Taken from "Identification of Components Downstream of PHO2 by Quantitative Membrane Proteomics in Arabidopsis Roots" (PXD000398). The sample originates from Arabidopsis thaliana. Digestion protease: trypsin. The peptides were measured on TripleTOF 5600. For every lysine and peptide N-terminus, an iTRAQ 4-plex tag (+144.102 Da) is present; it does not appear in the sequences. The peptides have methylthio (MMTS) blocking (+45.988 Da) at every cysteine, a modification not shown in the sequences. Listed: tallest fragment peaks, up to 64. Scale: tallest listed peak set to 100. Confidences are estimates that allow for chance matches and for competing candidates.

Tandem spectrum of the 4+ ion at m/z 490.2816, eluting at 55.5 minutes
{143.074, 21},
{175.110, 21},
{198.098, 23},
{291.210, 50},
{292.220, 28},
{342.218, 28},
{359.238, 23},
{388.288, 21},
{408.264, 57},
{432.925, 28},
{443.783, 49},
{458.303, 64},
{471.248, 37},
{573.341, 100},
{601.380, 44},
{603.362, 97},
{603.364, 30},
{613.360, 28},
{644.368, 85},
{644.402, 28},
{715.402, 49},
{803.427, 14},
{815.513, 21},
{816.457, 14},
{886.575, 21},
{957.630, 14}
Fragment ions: 359.24 y3 +ALR, 458.30 y4 +V, 573.34 y5 +D, 644.37 y6 +A, 715.40 y7 +A, 816.46 y8 +T, 603.36 b3 +KAD, 815.51 b5 +VI, 408.26 b5^2, 886.58 b6 +A, 443.78 b6^2, 342.22 y3-NH3, 613.36 b10-H2O^2
Assignment: KADVIAAANTAADVALR
Certainty: 99%
Lower-ranked matches: none
Molecular formula: C79[13C]6H148N24[15N]2O26; Calculated mass: 1957.1200 Da; Error: -11.6 ppm; Share of listed intensity explained: 57%; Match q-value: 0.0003; Source protein: ERBB-3 BINDING PROTEIN 1 (EBP1, Q96327); Residues the ladder does not order: K1-D3, V4-I5, A7-N9, A15-R17